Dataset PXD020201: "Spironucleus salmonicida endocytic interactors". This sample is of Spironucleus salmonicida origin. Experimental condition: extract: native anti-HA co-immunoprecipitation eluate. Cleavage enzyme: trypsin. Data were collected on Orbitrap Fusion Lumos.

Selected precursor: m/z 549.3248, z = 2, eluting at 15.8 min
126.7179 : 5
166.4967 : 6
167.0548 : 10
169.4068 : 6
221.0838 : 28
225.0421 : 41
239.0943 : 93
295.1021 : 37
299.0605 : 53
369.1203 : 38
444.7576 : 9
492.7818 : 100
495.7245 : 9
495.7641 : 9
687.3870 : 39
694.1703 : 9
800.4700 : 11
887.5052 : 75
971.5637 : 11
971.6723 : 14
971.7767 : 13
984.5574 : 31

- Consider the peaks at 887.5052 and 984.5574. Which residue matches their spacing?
  With a residue mass of 97.0528, proline (P) matches the gap of 97.0522.

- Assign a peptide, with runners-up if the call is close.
  IPSIQQQKR (99%)

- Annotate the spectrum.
  y5: 687.3870
y6: 800.4700
y7: 887.5052
y8: 984.5574
y8^2+: 492.7818

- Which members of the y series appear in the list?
  y5, y6, y7 and y8.

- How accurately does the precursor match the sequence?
  m/z (calc) = 549.3249; error = -0.2 ppm.

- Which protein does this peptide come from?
  DNA-dependent ATPase (SS50377_15114, V6LWA5), residues 966 to 974.

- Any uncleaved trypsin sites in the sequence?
  1: after K8.